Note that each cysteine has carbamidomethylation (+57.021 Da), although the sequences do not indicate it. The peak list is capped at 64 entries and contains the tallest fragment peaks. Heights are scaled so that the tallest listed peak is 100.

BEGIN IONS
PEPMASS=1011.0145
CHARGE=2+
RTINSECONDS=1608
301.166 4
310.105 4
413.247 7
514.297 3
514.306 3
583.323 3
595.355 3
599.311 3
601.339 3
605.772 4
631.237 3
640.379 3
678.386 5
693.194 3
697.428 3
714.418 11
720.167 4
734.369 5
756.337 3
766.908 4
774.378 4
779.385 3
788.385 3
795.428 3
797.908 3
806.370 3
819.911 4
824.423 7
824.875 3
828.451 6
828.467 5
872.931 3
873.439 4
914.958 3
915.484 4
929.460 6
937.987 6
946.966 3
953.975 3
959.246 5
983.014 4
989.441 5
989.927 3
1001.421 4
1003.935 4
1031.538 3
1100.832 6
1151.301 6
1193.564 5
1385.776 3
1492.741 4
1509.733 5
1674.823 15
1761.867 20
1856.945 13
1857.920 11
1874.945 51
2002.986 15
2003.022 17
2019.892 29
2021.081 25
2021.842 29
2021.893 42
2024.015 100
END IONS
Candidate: KGNITSINKDESSGGSVSIQ (prob. 99%)
PTMs: none; Backbone bonds with an ion: 11 of 19; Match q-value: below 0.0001; Source protein: DUF2807 domain-containing protein (D1632_05045, A0A3M7LC19); Precursor neutral mass: 2020.014 Da; Stretches of unproven order: G2-I4, K9-S12, S13-S16
Assigned peaks:
1874.945 → b19
1761.867 → b18
1674.823 → b17
1856.945 → b19-H2O
714.418 → b7
1857.920 → b19-NH3
413.247 → b4
828.451 → b8
929.460 → b19-NH3(2+)
937.987 → b19(2+)
1193.564 → y12
734.369 → y8
873.439 → b18-NH3(2+) iso1
514.297 → b5
788.385 → b16(2+)
946.966 → y19(2+)
601.339 → b6
872.931 → b18-NH3(2+)
779.385 → b16-H2O(2+)
583.323 → b6-H2O

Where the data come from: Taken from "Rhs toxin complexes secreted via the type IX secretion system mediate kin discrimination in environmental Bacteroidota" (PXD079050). The sample analysed here came from Chryseobacterium nematophagum. The study asks how Rhs toxin complexes (RtnA, RtnB, RtnC) of Chryseobacterium nematophagum are secreted and whether secretion depends on the type IX secretion system. Culture supernatant proteins (secretomes) from wild type and a T9SS mutant were compared by label-free proteomics, three replicates each. The sample: material: culture supernatant (secreted proteins); time: overnight culture; extract: TCA precipitation. The digest was prepared with trypsin. MS used: timsTOF HT.